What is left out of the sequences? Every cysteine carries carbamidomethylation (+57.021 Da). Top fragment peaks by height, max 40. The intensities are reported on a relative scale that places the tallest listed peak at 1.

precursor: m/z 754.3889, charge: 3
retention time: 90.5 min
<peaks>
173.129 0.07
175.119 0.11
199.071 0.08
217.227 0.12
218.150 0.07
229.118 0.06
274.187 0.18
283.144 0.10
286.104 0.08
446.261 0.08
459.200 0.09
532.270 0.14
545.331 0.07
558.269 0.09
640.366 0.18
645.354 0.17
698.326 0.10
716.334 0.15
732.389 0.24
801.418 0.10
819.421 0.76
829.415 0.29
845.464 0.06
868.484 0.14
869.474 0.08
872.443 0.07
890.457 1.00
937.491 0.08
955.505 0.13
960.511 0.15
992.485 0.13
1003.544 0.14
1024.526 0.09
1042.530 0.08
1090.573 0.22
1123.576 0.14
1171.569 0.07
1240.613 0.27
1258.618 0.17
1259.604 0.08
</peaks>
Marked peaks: {"175.12": "y1 +R", "274.19": "y2 +V", "532.27": "y4 +EE", "645.35": "y5 +L", "732.39": "y6 +S", "819.42": "y7 +S", "890.46": "y8 +A", "1003.54": "y9 +I", "1090.57": "y10 +S", "640.37": "b6", "868.48": "b8 +LD", "955.51": "b9 +S", "1042.53": "b10 +S", "1171.57": "b11 +E", "1258.62": "b12 +S", "801.42": "y7-H2O", "872.44": "y8-H2O", "937.49": "b9-H2O", "1024.53": "b10-H2O", "1240.61": "b12-H2O", "229.12": "int. LD"}
Best candidate: KPEATILDSSESIASSLEEVR 99%
Calculated mass: 2260.1434 Da; Precursor mass error: +0.6 ppm; Share of listed intensity explained: 68%; Bond coverage: 13 of 20; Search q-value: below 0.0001; Protein match: histidine kinase (IGS65_002630, A0AAX1K4U5); Taxon: Streptococcus mutans; Measured neutral mass: 2260.145 Da; Stretches of unproven order: K1-I6, L7-D8
Looks chimeric with: SHYAVTGLYFYDNSVVDIAK, 3+, precursor 754.71. Ions: y2 218.15, y4 446.26, b4 459.20, y5 545.33, b5 558.27, b7 716.33, b8 829.42, b9 992.49

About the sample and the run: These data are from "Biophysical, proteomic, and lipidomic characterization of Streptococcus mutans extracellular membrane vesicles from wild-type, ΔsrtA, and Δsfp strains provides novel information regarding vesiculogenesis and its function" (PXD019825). The sample under study is from Streptococcus mutans serotype C. Sample conditions: material: cytoplasmic membrane; medium: Terleckyj defined medium; genotype: sfp deletion. Digested with trypsin. For these measurements the instrument was Q Exactive HF.